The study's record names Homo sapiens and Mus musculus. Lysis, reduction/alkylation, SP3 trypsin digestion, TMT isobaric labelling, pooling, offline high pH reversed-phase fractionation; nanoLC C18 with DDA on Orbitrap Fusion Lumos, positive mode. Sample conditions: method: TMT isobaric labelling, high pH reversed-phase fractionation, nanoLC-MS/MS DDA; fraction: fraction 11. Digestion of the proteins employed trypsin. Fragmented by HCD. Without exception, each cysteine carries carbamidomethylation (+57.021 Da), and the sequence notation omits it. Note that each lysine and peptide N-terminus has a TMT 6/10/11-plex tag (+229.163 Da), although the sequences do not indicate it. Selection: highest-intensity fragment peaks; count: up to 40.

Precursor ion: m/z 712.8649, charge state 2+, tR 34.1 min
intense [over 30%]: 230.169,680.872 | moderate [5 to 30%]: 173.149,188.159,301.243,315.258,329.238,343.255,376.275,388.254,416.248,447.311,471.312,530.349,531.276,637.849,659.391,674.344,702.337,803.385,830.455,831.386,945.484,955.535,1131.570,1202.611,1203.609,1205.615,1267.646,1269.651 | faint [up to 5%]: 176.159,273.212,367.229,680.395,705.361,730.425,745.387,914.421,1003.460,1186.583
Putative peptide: WDGNEM[Oxidation]AK
Conf.: 99%
Molecular formula: C56[13C]8H99N13[15N]2O19S
Calculated mass: 1423.7171 Da
Matched intensity: 47%
Bond coverage: 6 of 7
Stretches of unproven order: G3-N4
Fragment ions: 230.169 (cleaved tag), 531.276 (b2), 659.391 (y4-CH4SO), 376.275 (y1), 830.455 (y6-CH4SO), 447.311 (y2), 945.484 (y7-CH4SO), 388.254 (a1), 416.248 (b1), 803.385 (a5), 702.337 (b4), 831.386 (b5), 674.344 (a4), 530.349 (y3-CH4SO), 914.421 (b6-CH4SO)